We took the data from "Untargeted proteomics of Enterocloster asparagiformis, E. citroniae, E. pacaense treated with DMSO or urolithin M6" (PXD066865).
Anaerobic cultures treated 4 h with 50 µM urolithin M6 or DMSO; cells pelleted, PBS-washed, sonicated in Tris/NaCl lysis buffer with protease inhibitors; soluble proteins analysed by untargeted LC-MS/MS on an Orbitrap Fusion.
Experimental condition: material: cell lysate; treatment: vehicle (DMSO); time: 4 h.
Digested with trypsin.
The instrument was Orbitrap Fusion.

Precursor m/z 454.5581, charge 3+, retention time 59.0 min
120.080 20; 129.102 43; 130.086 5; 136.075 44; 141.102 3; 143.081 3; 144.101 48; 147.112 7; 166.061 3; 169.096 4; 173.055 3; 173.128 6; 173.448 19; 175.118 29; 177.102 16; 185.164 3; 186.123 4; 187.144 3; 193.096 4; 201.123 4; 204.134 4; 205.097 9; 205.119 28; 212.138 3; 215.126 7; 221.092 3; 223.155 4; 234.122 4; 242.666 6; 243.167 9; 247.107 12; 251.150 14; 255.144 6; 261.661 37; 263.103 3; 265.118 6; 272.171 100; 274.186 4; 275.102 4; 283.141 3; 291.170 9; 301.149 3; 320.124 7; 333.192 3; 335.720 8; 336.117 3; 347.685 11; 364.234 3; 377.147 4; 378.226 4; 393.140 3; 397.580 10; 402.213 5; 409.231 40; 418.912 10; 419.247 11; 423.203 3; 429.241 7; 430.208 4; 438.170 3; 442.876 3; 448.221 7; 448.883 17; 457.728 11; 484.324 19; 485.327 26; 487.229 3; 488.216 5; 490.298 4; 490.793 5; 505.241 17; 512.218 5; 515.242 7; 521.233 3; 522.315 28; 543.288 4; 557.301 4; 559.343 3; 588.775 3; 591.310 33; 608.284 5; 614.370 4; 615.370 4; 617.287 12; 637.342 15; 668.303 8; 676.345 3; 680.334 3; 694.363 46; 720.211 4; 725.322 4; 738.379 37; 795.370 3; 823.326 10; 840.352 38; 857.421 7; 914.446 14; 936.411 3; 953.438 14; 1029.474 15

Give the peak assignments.
175.118,y1 +R
272.171,y2 +P
409.231,y3 +H
205.119,y3^2
522.315,y4 +L
261.661,y4^2
637.342,y5 +D
694.363,y6 +G
347.685,y6^2
857.421,y7 +Y
914.446,y8 +G
457.728,y8^2
1029.474,y9 +D
515.242,y9^2
588.775,y10^2 +F
617.287,y11^2 +G
186.123,b2 +KG
333.192,b3 +F
448.221,b4 +D
505.241,b5 +G
668.303,b6 +Y
725.322,b7 +G
840.352,b8 +D
953.438,b9 +L
255.144,y2-NH3
608.284,y11-H2O^2
169.096,b2-NH3
430.208,b4-H2O
487.229,b5-H2O
488.216,b5-NH3
823.326,b8-NH3
936.411,b9-NH3
448.883,p-NH3^3
173.055,internal DG
177.102,internal GF-CO
193.096,internal GY-CO
205.097,internal GF
221.092,internal GY
223.155,internal LH-CO
251.150,internal LH
263.103,internal FD
320.124,internal GFD
336.117,internal DGY
377.147,internal GFDG
393.140,internal DGYG
120.080,F immonium
136.075,Y immonium

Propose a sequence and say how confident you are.
1) KGFDGYGDLHPR	almost certain

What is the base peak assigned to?
Ion: y2. m/z: 272.171. Corresponds to the last 2 residues (PR), charge 1+.

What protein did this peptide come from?
TIM barrel protein (WMQ36_17170, A0ABV1DC27, Enterocloster hominis), residues 219 to 230.